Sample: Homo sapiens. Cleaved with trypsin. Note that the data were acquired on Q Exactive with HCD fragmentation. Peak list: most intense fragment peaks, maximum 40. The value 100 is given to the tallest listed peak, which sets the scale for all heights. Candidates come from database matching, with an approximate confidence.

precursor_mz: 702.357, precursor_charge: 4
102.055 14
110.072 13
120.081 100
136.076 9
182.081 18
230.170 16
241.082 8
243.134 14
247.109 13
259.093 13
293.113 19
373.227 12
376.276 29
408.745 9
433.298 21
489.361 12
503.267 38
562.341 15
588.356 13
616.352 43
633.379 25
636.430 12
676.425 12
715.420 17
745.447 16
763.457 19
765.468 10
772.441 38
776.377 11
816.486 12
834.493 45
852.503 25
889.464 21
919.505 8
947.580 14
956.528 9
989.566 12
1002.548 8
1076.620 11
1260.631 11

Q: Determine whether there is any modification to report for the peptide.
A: Yes, record a TMT 6/10/11-plex tag on the N-terminus and a TMT 6/10/11-plex tag on K21.

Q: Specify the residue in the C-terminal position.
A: K, lysine.

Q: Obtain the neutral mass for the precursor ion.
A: From (m/z − 1.00728) × 4 we get 2805.399 Da.

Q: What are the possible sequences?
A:
1. (tmt)-DASIVGFFDDSFSEAHSEFLK(tmt): 99%

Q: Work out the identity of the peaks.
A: 376.276 [y1], 489.361 [y2], 636.430 [y3], 765.468 [y4], 852.503 [y5], 989.566 [y6], 503.267 [b3], 616.352 [b4], 715.420 [b5], 772.441 [b6], 919.505 [b7], 834.493 [y5-H2O], 588.356 [a4], 102.055 [imm. E], 110.072 [imm. H], 120.081 [imm. F], 230.170 [intact tag]

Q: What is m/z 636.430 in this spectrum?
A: The peak at m/z 636.430 is the ion y3, which here means the last 3 residues (FLK), charge 1+.

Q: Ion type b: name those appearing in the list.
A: b3, b4, b5, b6 and b7.

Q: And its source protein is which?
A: Protein disulfide-isomerase A3 (PDIA3, P30101), residues 153 to 173.

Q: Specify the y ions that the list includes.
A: y1, y2, y3, y4, y5 and y6.